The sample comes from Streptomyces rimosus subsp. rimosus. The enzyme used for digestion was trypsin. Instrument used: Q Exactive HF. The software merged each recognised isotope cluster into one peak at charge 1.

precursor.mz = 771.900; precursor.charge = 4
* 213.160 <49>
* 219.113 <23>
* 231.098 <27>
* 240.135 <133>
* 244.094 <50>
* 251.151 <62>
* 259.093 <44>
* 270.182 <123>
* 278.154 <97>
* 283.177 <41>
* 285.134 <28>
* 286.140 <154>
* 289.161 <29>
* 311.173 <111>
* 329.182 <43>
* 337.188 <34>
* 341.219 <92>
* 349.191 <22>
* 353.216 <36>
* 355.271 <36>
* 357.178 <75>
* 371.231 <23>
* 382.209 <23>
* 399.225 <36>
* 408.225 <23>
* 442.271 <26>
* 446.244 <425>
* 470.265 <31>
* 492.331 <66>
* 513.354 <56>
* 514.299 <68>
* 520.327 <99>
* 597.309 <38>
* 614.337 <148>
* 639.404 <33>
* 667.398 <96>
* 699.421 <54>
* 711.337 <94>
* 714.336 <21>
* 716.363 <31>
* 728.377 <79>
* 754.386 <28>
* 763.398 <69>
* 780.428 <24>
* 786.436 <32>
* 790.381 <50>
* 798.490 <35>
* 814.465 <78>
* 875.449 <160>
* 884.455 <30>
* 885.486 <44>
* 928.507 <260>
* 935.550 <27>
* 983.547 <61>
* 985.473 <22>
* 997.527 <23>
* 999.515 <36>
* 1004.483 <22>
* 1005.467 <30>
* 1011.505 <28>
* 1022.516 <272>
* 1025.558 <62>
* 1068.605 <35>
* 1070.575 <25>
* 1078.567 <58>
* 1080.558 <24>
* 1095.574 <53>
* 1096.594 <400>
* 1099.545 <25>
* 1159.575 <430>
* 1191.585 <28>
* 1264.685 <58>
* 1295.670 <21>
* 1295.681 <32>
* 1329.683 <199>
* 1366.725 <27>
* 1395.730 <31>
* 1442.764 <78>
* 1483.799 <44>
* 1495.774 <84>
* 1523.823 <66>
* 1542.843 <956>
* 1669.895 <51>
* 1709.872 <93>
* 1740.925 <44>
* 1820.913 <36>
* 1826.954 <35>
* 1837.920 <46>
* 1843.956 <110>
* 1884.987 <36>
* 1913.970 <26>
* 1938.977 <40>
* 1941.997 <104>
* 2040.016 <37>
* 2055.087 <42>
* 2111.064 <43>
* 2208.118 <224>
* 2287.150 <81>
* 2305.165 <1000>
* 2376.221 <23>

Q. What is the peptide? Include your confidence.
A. GDLIAPAAAPPATTQDVEATVC(cam)HVADRPLK (confident)

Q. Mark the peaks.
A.
  513.354 y4
  699.421 y6
  798.490 y7
  935.550 y8
  1095.574 y9
  1295.681 y11
  1366.725 y12
  1495.774 y13
  1709.872 y15
  1837.920 y16
  1938.977 y17
  2040.016 y18
  2111.064 y19
  2208.118 y20
  2305.165 y21
  2376.221 y22
  286.140 b3
  399.225 b4
  470.265 b5
  780.428 b9
  1078.567 y9-NH3
  1820.913 y16-NH3
  1011.505 y18-H2O++
  2287.150 y21-H2O
  371.231 a4
  442.271 a5
  240.135 int. APA
  311.173 int. APAA
  337.188 int. AAPP
  408.225 int. PAAAP

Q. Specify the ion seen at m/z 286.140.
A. m/z 286.140, ion b3, the first 3 residues (GDL), charge 1+.

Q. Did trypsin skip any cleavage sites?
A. Count: 0.

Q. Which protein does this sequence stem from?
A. sulfate adenylyltransferase (cysNC, A0ABY3YWD7), residues 312 to 341.